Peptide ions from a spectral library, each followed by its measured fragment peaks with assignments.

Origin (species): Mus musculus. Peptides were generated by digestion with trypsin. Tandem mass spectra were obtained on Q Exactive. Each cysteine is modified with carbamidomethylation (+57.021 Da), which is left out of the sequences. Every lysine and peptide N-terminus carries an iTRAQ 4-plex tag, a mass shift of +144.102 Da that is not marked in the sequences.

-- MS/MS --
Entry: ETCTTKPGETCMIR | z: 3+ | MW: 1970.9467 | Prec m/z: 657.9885
[963.438, 100] y8,
[175.119, 31] y1,
[145.108, 27] whole tag,
[291.215, 27],
[274.152, 25] b1,
[246.157, 21] a1,
[505.265, 19] b6²⁺,
[680.322, 16] y5,
[491.267, 16],
[914.430, 15],
[784.431, 14],
[866.383, 13] y7,
[228.182, 12],
[849.909, 10] y13²⁺,
[865.422, 10],
[1169.591, 10],
[459.232, 9],
[618.321, 8] y9²⁺,
[946.415, 8] y8-NH3,
[535.231, 7] b3,
[375.200, 7] b2,
[646.824, 7] b9²⁺,
[530.270, 7],
[446.200, 6],
[754.357, 6],
[301.199, 6],
[1040.549, 6],
[496.260, 6] b6-H2O²⁺,
[262.086, 6] int TC,
[483.254, 6],
[362.252, 6],
[799.385, 6] y12²⁺,
[133.043, 5] imm(C(cam)),
[847.411, 5],
[905.425, 5],
[158.092, 5] y1-NH3,
[763.366, 5],
[344.205, 5],
[378.247, 5],
[777.363, 5] b11²⁺
Posterior probability: 0.99

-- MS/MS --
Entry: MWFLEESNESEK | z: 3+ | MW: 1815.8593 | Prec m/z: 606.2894
[644.312, 100],
[291.215, 85] y1,
[962.531, 83],
[573.275, 50],
[750.451, 48],
[530.295, 46],
[516.253, 40],
[1059.583, 39],
[175.119, 38],
[136.076, 37],
[609.298, 36] b3,
[120.081, 35] imm(F),
[110.071, 31],
[865.480, 29],
[145.108, 29] whole tag,
[507.289, 25] y3,
[637.366, 24],
[757.396, 23],
[616.317, 20],
[213.087, 20],
[401.226, 19],
[159.092, 18] imm(W),
[481.769, 16],
[163.118, 16],
[420.257, 15] y2,
[102.055, 14] imm(E),
[722.380, 13] b4,
[581.303, 13] a3,
[726.465, 11],
[851.424, 11] b5,
[310.139, 11],
[402.209, 10],
[402.248, 10] y2-H2O,
[685.365, 10],
[216.146, 10],
[637.294, 10],
[462.229, 9] b2,
[714.434, 9],
[258.193, 9],
[404.299, 9]
Posterior probability: 0.90

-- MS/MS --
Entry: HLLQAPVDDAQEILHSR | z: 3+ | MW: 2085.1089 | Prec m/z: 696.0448
[707.433, 100] b5,
[636.396, 74] b4,
[291.215, 55],
[630.323, 54],
[508.337, 52] b3,
[754.422, 51] y6,
[395.252, 45] b2,
[512.294, 43] y4,
[625.379, 43] y5,
[399.210, 38] y3,
[1183.571, 36] y10,
[175.119, 34] y1,
[318.701, 34] b4²⁺,
[882.481, 34] y7,
[427.182, 34] int PVDD,
[953.516, 32] y8,
[110.071, 30] imm(H),
[169.134, 30] int PV-CO,
[312.155, 28] int PVD,
[262.151, 26] y2,
[572.390, 25],
[354.220, 24] b5²⁺,
[282.168, 24] b1,
[428.274, 23],
[285.119, 23],
[145.109, 21] whole tag,
[971.441, 21],
[382.184, 19] y3-NH3,
[1068.544, 18] y9,
[251.150, 18] int LH,
[660.363, 17],
[390.115, 17],
[388.268, 17],
[136.076, 16],
[120.081, 16],
[197.129, 16] int PV,
[1007.519, 16],
[865.456, 16] y7-NH3,
[1379.688, 15] y12,
[101.071, 15] imm(Q)
Posterior probability: 0.99

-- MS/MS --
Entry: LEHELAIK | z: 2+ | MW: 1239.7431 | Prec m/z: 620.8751
[291.215, 100] y1,
[492.258, 76],
[145.108, 65] whole tag,
[404.299, 53] y2,
[274.152, 49],
[421.221, 48],
[475.336, 45] y3,
[588.421, 45] y4,
[653.338, 38] b4,
[563.295, 36],
[997.445, 29],
[717.464, 27] y5,
[1096.512, 27],
[1096.648, 23],
[854.523, 23] y6,
[387.236, 22] b2,
[267.109, 22] int EH,
[766.423, 21] b5,
[884.361, 21],
[110.071, 20] imm(H),
[524.295, 19] b3,
[246.157, 19],
[464.263, 18],
[837.459, 18] b6,
[496.301, 16] a3,
[258.193, 16] b1,
[175.119, 15],
[693.357, 13],
[983.563, 13] y7,
[230.198, 12] a1,
[396.151, 12] int EHE,
[244.177, 11],
[249.098, 11] int EH-H2O,
[509.236, 11] int EHEL,
[451.229, 11] int HELA,
[380.192, 10] int HEL,
[436.197, 9],
[580.273, 9],
[699.452, 9] y5-H2O,
[393.226, 9]
Posterior probability: 0.99